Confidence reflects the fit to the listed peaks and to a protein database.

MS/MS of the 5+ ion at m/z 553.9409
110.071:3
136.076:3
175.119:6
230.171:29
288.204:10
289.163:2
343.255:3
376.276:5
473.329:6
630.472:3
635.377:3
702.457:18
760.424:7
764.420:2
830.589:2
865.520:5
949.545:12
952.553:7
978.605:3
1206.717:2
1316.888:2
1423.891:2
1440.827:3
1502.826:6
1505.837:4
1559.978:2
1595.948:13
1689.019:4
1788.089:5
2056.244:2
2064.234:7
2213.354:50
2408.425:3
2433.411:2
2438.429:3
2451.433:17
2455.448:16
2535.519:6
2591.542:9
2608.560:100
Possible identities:
- (tmt)-K(tmt)DYIVENEK(tmt)EK(tmt)PK(tmt) (prob. 99%)
PTMs: a TMT 6/10/11-plex tag on the N-terminus, a TMT 6/10/11-plex tag on K1, a TMT 6/10/11-plex tag on K9, a TMT 6/10/11-plex tag on K11 and a TMT 6/10/11-plex tag on K13
Theoretical neutral mass: 2764.6713 Da
Precursor error: -1.1 ppm
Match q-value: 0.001
Species: Homo sapiens
Ions assigned:
230.171	whole tag
702.457	b2
2064.234	y11
473.329	y2
376.276	y1
1788.089	y9
865.520	b3
1689.019	y8
978.605	b4
136.076	imm. Y
1559.978	y7
1206.717	b6
1316.888	y5
830.589	y3

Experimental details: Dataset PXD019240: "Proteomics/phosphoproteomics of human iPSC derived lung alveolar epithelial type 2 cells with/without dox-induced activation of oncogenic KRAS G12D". The sample was obtained from Homo sapiens. Conditions of this sample: strain: iPSC line with NKX2-1 GFP and SFTPC tdTomato reporters; material: iPSC-derived alveolar epithelial type 2 cells; genotype: doxycycline-inducible KRAS G12D in AAVS1; extract: whole proteome; tmt mix: doxycycline vs vehicle. The proteins had been digested by trypsin. The data come from Q Exactive HF-X. Processing: isotope clusters collapsed and converted to charge 1; other peaks left as measured.